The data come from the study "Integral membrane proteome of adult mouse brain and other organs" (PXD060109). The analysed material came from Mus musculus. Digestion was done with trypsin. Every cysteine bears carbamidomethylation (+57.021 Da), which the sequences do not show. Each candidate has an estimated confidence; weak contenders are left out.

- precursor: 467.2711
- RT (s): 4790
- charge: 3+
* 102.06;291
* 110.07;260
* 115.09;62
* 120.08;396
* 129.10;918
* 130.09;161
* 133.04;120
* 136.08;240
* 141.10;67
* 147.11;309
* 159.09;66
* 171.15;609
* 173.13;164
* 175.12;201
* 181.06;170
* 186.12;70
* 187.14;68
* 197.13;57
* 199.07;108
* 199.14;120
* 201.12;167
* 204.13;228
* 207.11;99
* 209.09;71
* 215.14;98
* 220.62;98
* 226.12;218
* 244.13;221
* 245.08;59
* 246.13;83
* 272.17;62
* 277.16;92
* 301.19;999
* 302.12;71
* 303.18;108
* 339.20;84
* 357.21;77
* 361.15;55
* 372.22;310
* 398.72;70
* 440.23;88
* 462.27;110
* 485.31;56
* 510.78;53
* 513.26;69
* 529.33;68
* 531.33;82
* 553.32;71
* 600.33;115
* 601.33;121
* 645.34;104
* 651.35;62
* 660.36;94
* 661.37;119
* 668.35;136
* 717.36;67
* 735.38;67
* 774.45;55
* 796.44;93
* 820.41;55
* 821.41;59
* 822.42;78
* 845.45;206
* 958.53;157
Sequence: VVDKLSLCIAPGK, probability 99%
PTMs: only the fixed ones | Molecular formula: C62H110N16O18S | Precursor error: +0.7 ppm | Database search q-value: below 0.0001 | From protein: Three-prime repair exonuclease 1 (Trex1, Q91XB0) | Residues: 63-75 | Protein's organism: Mus musculus | Observed mass: 1398.791 Da
Fragment ions:
y1	147.11
y2	204.13
y3	301.19
y4	372.22
y5	485.31
y6	645.34
y8	845.45
y9	958.53
y11++	601.33
b2	199.14
y1-H2O	129.10
y1-NH3	130.09
y2-H2O	186.12
a2	171.15
internal-APG	226.12
internal-IAPG	339.20
internal-DKL	357.21
internal-SLC	361.15
immonium C(cam)	133.04
Further peaks fit a co-eluting peptide: EDESIRPFKVETSDEEIKDLHQR [z=6] - y1 175.12, b2 245.08, y2 303.18, y3 440.23, y4 553.32, y5 668.35, y6 796.44